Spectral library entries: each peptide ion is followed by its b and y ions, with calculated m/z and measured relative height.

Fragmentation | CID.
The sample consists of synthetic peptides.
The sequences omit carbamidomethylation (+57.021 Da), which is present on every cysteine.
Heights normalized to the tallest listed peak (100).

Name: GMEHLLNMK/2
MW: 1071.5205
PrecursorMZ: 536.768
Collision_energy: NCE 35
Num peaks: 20
189.0692 14 b2
278.1533 24 y2
284.6310 7 b5++
318.1118 5 b3
341.1731 2 b6++
378.2153 81 y6++
392.1962 55 y3
398.1945 7 b7++
442.7366 64 y7++
455.1707 38 b4
463.7148 12 b8++
505.2803 100 y4
508.2568 48 y8++
568.2548 62 b5
618.3643 95 y5
681.3389 67 b6
755.4233 81 y6
795.3818 62 b7
884.4658 52 y7
926.4222 57 b8

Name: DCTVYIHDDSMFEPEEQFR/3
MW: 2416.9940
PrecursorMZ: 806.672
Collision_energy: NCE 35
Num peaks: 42
276.0649 7 b2
290.1479 2 y4++
322.1874 16 y2
377.1125 5 b3
403.1956 91 y6++
445.1973 5 b7++
450.2459 35 y3
467.7169 16 y7++
476.1810 9 b4
502.7108 2 b8++
541.2511 21 y8++
560.2242 7 b9++
579.2885 79 y4
603.7402 9 b10++
606.7713 9 y9++
639.2443 5 b5
650.2874 5 y10++
669.2605 26 b11++
707.8008 9 y11++
708.3311 21 y5
742.7947 100 b12++
752.3284 35 b6
833.8438 16 y13++
855.8423 7 b14++
889.3873 5 b7
890.3858 14 y14++
920.3636 26 b15++
934.4265 72 y7
971.9174 70 y15++
984.8849 7 b16++
1021.4517 21 y16++
1048.9142 26 b17++
1071.9755 67 y17++
1081.4949 35 y8
1119.4412 9 b9
1122.4485 14 b18++
1151.9908 2 y18++
1206.4731 19 b10
1212.5354 2 y9
1337.5137 33 b11
1484.5820 14 b12
1613.6246 49 b13

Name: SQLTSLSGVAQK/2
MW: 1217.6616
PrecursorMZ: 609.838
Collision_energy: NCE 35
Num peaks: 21
216.0979 43 b2
275.1714 6 y2
329.1819 28 b3
346.2085 50 y3
395.2269 2 y8++
430.2296 22 b4
445.2769 11 y4
502.2984 72 y5
517.2617 11 b5
566.3220 4 y11++
589.3304 73 y6
630.3457 21 b6
702.4145 33 y7
717.3777 23 b7
774.3992 5 b8
789.4465 57 y8
873.4677 40 b9
890.4942 98 y9
944.5048 10 b10
1003.5782 100 y10
1072.5634 18 b11

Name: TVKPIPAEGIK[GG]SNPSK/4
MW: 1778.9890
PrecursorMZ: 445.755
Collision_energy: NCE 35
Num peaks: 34
147.1128 1 y1
201.1234 9 b2
234.1448 1 y2
270.1812 8 b5++
318.7076 11 b6++
331.1976 13 y3
354.2262 21 b7++
358.5244 3 y9+++
387.7089 13 y6++
414.5543 100 y11+++
416.9152 14 b11+++
418.7475 20 b8++
426.2711 5 b4
472.7616 25 y8++
483.9402 2 b13+++
484.5999 3 y13+++
503.8002 5 b10++
516.2911 1 b14+++
527.2983 36 y14+++
532.2725 11 y5
537.2829 18 y9++
539.3552 35 b5
545.3018 1 b15+++
560.3210 2 y15+++
572.8015 24 y10++
621.3279 48 y11++
624.8691 1 b11++
636.4079 2 b6
668.3852 1 b12++
707.4450 5 b7
725.4066 3 b13++
726.3963 2 y13++
774.4105 2 y6
893.5091 1 b9

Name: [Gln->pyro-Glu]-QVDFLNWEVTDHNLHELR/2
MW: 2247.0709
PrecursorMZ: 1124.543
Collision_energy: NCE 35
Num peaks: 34
417.2456 5 y3
473.2031 18 b4
554.3045 14 y4
586.2871 16 b5
617.3204 2 y10++
667.3886 10 y5
681.8417 2 y11++
700.3301 8 b6
774.8813 14 y12++
781.4315 21 y6
831.9028 18 y13++
847.8941 1 b14++
886.4094 39 b7
888.4448 10 y14++
916.4235 1 b15++
918.4904 100 y7
961.9790 65 y15++
980.9448 3 b16++
1015.4520 9 b8
1019.4925 8 y16++
1033.5173 25 y8
1037.4869 3 b17++
1134.5651 51 y9
1215.5681 8 b10
1233.6334 43 y10
1362.6760 36 y11
1467.6539 7 b12
1548.7554 18 y12
1581.6969 9 b13
1662.7983 11 y13
1694.7809 10 b14
1775.8823 1 y14
1831.8398 6 b15
1960.8824 8 b16

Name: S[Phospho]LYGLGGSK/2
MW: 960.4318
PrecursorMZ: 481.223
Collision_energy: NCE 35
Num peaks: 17
147.1128 2 y1
174.5975 2 y4++
234.1448 3 y2
281.0897 16 b2
291.1663 13 y3
341.1819 13 y7++
348.1878 66 y4
397.7240 1 y8++
444.1530 63 b3
461.2718 13 y5
501.1745 6 b4
518.2933 100 y6
614.2585 21 b5
671.2800 2 b6
681.3566 81 y7
794.4407 1 y8
815.3335 3 b8

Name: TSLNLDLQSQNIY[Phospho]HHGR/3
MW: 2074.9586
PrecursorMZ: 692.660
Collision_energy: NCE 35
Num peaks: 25
302.1711 2 b3
369.1993 1 y3
375.1476 2 y5++
416.2140 5 b4
431.6896 1 y6++
488.7111 4 y7++
506.2582 1 y4
529.2980 6 b5
552.7404 2 y8++
596.2564 17 y9++
644.3250 4 b6
660.2857 18 y10++
716.8277 14 y11++
749.2879 2 y5
757.4091 3 b7
774.3412 92 y12++
830.8832 54 y13++
854.3906 2 b14++
885.4677 3 b8
887.9047 100 y14++
922.9200 1 b15++
944.4467 71 y15++
951.4307 1 b16++
972.4996 2 b9
987.9627 8 y16++

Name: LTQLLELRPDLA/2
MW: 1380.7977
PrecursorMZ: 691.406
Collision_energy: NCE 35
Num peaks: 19
343.1976 4 b3
415.2187 64 y4
456.2816 8 b4
484.3004 2 b8++
569.3657 14 b5
571.3198 38 y5
584.3402 15 y10++
590.3402 6 b10++
634.8641 4 y11++
646.8823 42 b11++
684.4039 14 y6
698.4083 3 b6
811.4924 20 b7
813.4465 33 y7
926.5306 16 y8
967.5935 100 b8
1039.6146 7 y9
1167.6732 2 y10
1179.6732 4 b10

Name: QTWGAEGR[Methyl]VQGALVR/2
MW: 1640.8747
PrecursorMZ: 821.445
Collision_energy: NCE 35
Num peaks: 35
274.1874 4 y2
371.7321 3 y7++
387.2714 10 y3
416.1928 5 b3
458.3085 9 y4
473.2143 7 b4
485.3012 100 y9++
500.2540 3 b9++
515.3300 28 y5
544.2514 4 b5
549.8226 9 y10++
564.2833 12 b10++
592.7940 11 b11++
613.8518 16 y12++
628.3126 11 b12++
643.3886 52 y6
673.2940 7 b6
684.8546 12 b13++
706.8915 31 y13++
730.3155 12 b7
734.3888 20 b14++
742.4570 60 y7
757.4153 54 y14++
900.4323 10 b8
912.5737 5 y8
969.5952 27 y9
999.5007 8 b9
1098.6378 4 y10
1127.5592 17 b10
1169.6749 5 y11
1184.5807 10 b11
1226.6964 3 y12
1255.6178 13 b12
1368.7019 15 b13
1467.7703 65 b14